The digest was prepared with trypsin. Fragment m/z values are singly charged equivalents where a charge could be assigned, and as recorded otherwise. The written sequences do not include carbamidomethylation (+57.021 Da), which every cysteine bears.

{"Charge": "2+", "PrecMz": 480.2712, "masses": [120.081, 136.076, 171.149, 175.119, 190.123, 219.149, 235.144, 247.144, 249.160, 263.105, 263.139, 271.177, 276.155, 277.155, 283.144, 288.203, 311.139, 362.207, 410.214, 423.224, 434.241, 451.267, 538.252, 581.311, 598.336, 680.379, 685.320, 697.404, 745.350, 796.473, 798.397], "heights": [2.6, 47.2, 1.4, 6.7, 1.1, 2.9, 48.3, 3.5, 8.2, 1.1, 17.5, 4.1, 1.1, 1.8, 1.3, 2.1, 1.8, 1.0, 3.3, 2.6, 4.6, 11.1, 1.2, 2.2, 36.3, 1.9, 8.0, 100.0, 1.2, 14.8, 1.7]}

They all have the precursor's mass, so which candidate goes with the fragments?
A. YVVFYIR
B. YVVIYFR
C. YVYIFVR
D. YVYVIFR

Answer: A (YVVFYIR). Matched fragment ions of the b and y series: 8 for A, 6 for B, 4 for C and 4 for D.

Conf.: 0.99
Fragment annotation: 120.081: immonium F, 136.076: immonium Y, 175.119: y1, 219.149: int VF-CO, 235.144: a2, 247.144: int VF, 249.160: int YI-CO, 263.139: b2, 271.177: y2-NH3, 277.155: int YI, 283.144: int FY-CO, 288.203: y2, 311.139: int FY, 362.207: b3, 434.241: y3-NH3, 451.267: y3, 581.311: y4-NH3, 598.336: y4, 680.379: y5-NH3, 697.404: y5, 796.473: y6